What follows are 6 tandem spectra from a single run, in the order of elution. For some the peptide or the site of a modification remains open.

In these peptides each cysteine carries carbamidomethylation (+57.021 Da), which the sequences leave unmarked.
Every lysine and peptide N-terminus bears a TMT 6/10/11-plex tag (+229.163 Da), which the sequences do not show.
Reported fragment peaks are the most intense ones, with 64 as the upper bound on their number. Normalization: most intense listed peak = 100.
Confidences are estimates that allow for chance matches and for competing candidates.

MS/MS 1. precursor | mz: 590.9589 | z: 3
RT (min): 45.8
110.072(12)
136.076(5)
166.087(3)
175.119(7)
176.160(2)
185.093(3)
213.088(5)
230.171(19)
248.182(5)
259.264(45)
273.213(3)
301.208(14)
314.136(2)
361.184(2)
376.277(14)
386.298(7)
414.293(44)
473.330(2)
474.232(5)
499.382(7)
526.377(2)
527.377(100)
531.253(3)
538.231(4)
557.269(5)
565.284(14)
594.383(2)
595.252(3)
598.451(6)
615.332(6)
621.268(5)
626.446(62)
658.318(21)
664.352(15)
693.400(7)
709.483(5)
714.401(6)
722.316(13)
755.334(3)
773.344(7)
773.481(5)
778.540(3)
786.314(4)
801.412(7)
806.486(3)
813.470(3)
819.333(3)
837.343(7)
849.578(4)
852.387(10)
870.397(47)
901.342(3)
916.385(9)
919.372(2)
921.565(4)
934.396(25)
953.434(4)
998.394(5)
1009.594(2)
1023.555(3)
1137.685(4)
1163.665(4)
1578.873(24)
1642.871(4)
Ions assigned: y1 +R at 175.119, y6 at 786.314, y7 +D at 901.342, y8 +P at 998.394, b1 +A at 301.208, b2 +I at 414.293, b3 +L at 527.377, b4 +V at 626.446, b5 +M[Oxidation] at 773.481, b5-CH4SO at 709.483, b7-CH4SO at 921.565, a1 at 273.213, a2 at 386.298, a3 at 499.382, a4 at 598.451, internal PDT at 314.136, tag ion at 230.171
Candidate sequences:
1. AILVM[Oxidation]PDTM[Dioxidation]SMER | possible, 50%
2. AILVM[Oxidation]PDTMSM[Dioxidation]ER | possible, 40%
The fragments leave the site open.
Precursor neutral mass: 1769.855 Da

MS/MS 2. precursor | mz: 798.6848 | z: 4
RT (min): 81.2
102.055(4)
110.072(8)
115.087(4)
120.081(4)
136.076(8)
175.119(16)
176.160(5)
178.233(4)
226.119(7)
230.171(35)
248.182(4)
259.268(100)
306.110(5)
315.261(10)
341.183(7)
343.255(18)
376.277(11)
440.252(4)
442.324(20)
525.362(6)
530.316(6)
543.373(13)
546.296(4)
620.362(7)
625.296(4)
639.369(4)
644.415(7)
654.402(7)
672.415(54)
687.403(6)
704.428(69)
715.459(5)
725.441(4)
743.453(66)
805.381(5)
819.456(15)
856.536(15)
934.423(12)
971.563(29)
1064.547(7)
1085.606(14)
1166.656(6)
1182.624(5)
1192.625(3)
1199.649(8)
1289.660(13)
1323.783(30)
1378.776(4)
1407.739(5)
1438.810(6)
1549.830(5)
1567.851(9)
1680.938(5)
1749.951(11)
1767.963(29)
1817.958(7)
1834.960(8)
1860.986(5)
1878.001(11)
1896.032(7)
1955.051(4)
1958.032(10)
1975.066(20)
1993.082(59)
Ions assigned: y1 +R at 175.119, y4 +GKD at 704.428, y5 +N[Deamidated] at 819.456, y7 +FK at 1323.783, y8 +D at 1438.810, y9 +E at 1567.851, y10 +I at 1680.938, y11 +S at 1767.963, y12 +Q at 1896.032, y13 +P at 1993.082, b1 +L at 343.255, b2 +V at 442.324, b3 +T at 543.373, b4 +E at 672.415, b5 +A at 743.453, b6 +L at 856.536, b7 +D at 971.563, b8 +N at 1085.606, b9 +N at 1199.649, y4-NH3 at 687.403, y9-H2O at 1549.830, y11-H2O at 1749.951, y13-H2O at 1975.066, b3-H2O at 525.362, b4-H2O at 654.402, b5-H2O at 725.441, b9-NH3 at 1182.624, b11-NH3 at 1407.739, a1 at 315.261, a4 at 644.415, a5 at 715.459, internal PQ at 226.119, internal KN[Deamidated]G at 530.316, internal DFK at 620.362, imm. E at 102.055, imm. F at 120.081, tag ion at 230.171
Candidate sequences:
1. LVTEALDNNPQSIEDFKN[Deamidated]GKDR | confident, 99%
PTMs: deamidation on N18; Monoisotopic mass: 3190.7079 Da; Precursor neutral mass: 3190.710 Da

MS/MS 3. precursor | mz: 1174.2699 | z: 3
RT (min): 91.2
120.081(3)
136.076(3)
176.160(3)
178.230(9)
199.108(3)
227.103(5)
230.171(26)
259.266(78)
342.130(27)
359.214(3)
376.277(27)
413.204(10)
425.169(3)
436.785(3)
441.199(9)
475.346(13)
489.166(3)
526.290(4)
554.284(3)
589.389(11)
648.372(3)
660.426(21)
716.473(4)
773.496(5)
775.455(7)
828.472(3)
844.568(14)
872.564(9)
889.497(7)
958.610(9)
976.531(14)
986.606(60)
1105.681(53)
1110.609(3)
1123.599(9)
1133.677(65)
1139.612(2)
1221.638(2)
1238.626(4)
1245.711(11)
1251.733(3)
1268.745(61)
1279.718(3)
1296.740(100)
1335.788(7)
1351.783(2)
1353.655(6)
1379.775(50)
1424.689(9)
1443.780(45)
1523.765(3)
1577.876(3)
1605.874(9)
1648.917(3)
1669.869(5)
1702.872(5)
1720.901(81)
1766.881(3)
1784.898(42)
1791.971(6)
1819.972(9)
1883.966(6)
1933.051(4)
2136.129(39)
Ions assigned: y1 +K at 376.277, y2 +V at 475.346, y3 +N at 589.389, y4 +A at 660.426, y5 +D at 775.455, y6 +N at 889.497, y7 +S at 976.531, y8 +F at 1123.599, y9 +D at 1238.626, y10 +D at 1353.655, y11 +A at 1424.689, y12 +V at 1523.765, b1 +E at 359.214, b2 +K at 716.473, b3 +G at 773.496, b4 +V at 872.564, b4²⁺ at 436.785, b5 +N at 986.606, b6 +F at 1133.677, b7 +Y at 1296.740, b8 +M[Oxidation] at 1443.780, b10 +PE at 1669.869, b11 +D at 1784.898, b12 +V at 1883.966, b7-NH3 at 1279.718, b8-CH4SO at 1379.775, b10-CH4SO at 1605.874, b11-CH4SO at 1720.901, b11-H2O at 1766.881, b12-CH4SO at 1819.972, b13-CH4SO at 1933.051, a4 at 844.568, a5 at 958.610, a6 at 1105.681, a7 at 1268.745, internal PE-CO at 199.108, internal PE at 227.103, internal PED at 342.130, internal PEDV at 441.199, internal M[Oxidation]PED at 489.166, internal PEDVL at 554.284, imm. F at 120.081, imm. Y at 136.076, tag ion at 230.171
Candidate sequences:
1. EKGVNFYM[Oxidation]PEDVLVADDFSNDANVK at M+1 | confident, 99%
PTMs: oxidation on M8; Monoisotopic mass: 3518.7848 Da; Precursor neutral mass: 3519.788 Da (M+1 peak)

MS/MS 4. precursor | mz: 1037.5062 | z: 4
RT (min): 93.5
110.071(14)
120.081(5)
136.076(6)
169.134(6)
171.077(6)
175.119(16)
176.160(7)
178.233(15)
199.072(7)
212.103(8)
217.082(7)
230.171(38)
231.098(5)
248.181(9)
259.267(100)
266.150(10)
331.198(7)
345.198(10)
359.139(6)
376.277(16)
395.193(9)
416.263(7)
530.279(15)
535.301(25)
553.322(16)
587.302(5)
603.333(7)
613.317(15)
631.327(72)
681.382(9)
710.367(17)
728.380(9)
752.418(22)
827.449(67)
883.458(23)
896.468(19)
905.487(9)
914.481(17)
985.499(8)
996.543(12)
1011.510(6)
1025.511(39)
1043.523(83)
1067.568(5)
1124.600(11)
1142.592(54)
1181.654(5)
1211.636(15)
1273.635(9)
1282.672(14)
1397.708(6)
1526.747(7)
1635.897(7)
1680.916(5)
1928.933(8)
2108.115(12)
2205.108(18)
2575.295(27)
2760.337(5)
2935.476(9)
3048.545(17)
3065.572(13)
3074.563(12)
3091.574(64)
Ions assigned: y1 +R at 175.119, y3 +QI at 416.263, y4 +H at 553.322, y5 +Q at 681.382, y6 +A at 752.418, y7 +M at 883.458, y8 +L at 996.543, y9 +Q at 1124.600, y10 +S at 1211.636, y11 +A at 1282.672, y12 +D at 1397.708, y13 +E at 1526.747, b1 +D at 345.198, b3 +GQ at 530.279, b4 +T at 631.327, b5 +P at 728.380, b6 +V at 827.449, b7 +S at 914.481, b8 +E at 1043.523, b9 +V at 1142.592, b10 +M at 1273.635, b4-H2O at 613.317, b5-H2O at 710.367, b7-H2O at 896.468, b8-H2O at 1025.511, a4 at 603.333, internal SE-H2O at 199.072, internal NP at 212.103, internal SE at 217.082, internal TE at 231.098, internal PNM[Oxidation] at 359.139, imm. H at 110.071, tag ion at 230.171
Candidate sequences:
1. DGQTPVSEVMSTELVSGNPNM[Oxidation]SLEDASQLMAQHQIR at M+2 | probable, 85%
2. other | unlikely, 15%
PTMs: oxidation on M21; Monoisotopic mass: 4143.9714 Da; Precursor neutral mass: 4145.996 Da (M+2 peak)

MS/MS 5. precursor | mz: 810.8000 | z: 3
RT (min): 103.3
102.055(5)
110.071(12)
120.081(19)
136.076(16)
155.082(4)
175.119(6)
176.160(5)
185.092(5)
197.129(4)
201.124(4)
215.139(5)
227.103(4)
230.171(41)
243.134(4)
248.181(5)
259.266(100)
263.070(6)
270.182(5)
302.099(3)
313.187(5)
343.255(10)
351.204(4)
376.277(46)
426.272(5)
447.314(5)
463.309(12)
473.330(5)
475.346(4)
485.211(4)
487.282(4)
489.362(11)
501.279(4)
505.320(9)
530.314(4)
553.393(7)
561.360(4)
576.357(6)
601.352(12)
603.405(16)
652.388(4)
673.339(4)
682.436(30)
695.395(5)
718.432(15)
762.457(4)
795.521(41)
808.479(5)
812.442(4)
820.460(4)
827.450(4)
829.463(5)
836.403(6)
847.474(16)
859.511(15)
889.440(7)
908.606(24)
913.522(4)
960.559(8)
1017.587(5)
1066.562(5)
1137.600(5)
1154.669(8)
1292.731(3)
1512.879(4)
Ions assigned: y1 +K at 376.277, y2 +L at 489.362, y3 +N at 603.405, y4 +N[Deamidated] at 718.432, y5 +E at 847.474, y6 +I at 960.559, b1 +L at 343.255, b3 +PI at 553.393, b4 +E at 682.436, b5 +L at 795.521, b6 +I at 908.606, y4-NH3²⁺ at 351.204, y5-H2O at 829.463, b10-CH4SO at 1292.731, internal DGE at 302.099, imm. E at 102.055, tag ion at 230.171
Candidate sequences:
1. LPIELIM[Oxidation]DGEIIEN[Deamidated]NLK at M+1 | probable, 90%
PTMs: oxidation on M7 and deamidation on N14; Monoisotopic mass: 2428.3541 Da; Precursor neutral mass: 2429.378 Da (M+1 peak)

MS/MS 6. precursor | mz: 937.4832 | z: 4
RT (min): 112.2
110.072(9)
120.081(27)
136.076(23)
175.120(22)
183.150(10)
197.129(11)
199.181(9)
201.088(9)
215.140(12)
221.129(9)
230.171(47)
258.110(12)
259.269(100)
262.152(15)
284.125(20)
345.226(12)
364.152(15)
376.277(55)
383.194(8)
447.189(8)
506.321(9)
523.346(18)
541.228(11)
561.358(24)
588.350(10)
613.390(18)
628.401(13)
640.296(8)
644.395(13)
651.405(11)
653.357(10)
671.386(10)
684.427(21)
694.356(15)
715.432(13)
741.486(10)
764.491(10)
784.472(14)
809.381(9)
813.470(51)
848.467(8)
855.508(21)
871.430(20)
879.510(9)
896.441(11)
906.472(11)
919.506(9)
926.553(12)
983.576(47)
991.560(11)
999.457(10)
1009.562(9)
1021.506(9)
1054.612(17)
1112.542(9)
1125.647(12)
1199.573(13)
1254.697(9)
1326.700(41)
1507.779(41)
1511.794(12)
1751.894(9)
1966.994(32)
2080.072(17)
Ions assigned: y1 +R at 175.120, y3 +GL at 345.226, y8 at 906.472, y9 +D at 1021.506, b9 at 1507.779, b11 +PF at 1751.894, b13 +SQ at 1966.994, b14 +L at 2080.072, imm. F at 120.081, imm. Y at 136.076, tag ion at 230.171
Candidate sequences:
1. LM[Dioxidation]AEAEKEDPFSQLYLQEIDGFIEDGLR | possible, 40%
2. other | possible, 60%
Precursor neutral mass: 3745.904 Da

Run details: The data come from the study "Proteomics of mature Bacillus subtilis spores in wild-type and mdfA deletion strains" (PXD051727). Material from Bacillus subtilis PY79 was analysed. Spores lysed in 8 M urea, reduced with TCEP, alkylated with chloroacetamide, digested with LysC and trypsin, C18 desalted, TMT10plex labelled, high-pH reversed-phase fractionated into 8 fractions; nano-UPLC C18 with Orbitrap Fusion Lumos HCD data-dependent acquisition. Sample conditions: strain: PY79; material: mature spores; extract: high pH reversed-phase peptide fraction; fraction: 3. Digest: trypsin.